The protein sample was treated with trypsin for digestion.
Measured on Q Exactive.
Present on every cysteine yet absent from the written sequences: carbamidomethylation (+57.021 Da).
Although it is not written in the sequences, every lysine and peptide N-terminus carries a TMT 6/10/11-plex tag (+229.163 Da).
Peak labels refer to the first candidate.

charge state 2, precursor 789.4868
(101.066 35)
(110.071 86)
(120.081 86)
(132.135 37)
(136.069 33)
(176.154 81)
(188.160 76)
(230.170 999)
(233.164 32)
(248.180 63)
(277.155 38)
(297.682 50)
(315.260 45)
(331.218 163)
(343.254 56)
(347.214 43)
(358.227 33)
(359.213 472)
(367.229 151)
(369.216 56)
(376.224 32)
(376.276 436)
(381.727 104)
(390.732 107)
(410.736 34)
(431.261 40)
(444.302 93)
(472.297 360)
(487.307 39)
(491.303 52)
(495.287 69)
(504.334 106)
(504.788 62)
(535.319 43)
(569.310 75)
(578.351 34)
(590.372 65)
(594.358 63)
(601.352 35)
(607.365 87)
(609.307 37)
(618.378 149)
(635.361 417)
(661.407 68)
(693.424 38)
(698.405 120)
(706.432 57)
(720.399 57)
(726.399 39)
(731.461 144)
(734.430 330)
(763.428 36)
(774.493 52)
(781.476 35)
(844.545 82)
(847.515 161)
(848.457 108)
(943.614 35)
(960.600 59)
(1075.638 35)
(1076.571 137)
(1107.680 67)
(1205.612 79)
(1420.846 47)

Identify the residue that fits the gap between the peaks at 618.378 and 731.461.
The spacing of 113.083 matches leucine or isoleucine (L/I), whose residue mass is 113.084.

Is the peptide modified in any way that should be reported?
No, there is none to report.

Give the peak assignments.
whole tag	230.170
b1	359.213
y1	376.276
b3	635.361
b2	472.297
b4	734.430
a1	331.218
b5	847.515
y3	618.378
y4	731.461
y2	504.334
a2	444.302
a3	607.365
y5	844.545
b6	960.600
a4	706.432
y2-NH3	487.307
LY internal	277.155
y3-NH3	601.352
y6	943.614
LYV internal	376.224

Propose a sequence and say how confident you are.
ELYVILNQK (99%)

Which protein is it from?
Vacuolar fusion protein CCZ1 homolog (CCZ1, P86791), residues 448 to 456.

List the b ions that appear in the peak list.
b1, b2, b3, b4, b5 and b6.

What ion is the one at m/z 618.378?
m/z 618.378 is identified as y3, representing the last 3 residues (NQK), charge 1+.